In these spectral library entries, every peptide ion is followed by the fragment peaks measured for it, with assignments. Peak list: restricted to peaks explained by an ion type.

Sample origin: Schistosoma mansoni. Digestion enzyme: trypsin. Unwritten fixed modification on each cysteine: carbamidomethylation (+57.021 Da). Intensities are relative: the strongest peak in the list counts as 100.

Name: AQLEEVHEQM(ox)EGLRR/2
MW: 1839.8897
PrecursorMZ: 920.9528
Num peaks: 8
175.119 100 y1
183.076 10 b2-17
200.103 46 b2
313.188 14 b3
501.325 14 y4
571.271 10 b5
807.405 30 b7
936.438 32 b8
How sure: high, 99%

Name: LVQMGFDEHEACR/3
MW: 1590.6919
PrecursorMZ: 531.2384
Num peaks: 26
110.070 32 imm(H)
120.081 53 imm(F)
158.092 4 y1-17
175.119 32 y1
177.102 17 internal GF-28
185.165 100 a2
205.097 8 internal GF
213.160 19 b2
217.082 7 internal DE-28
228.134 9 internal VQ
245.078 3 internal DE
249.099 7 internal EH-18
267.109 7 internal EH
320.124 10 internal GFD
335.150 10 y2
341.218 7 b3
406.187 42 y3
517.220 4 y4-18
535.229 56 y4
672.287 61 y5
783.323 11 y6-18
801.330 41 y6
916.357 57 y7
1063.422 12 y8
1120.449 54 y9
1251.488 9 y10
How sure: high, 99%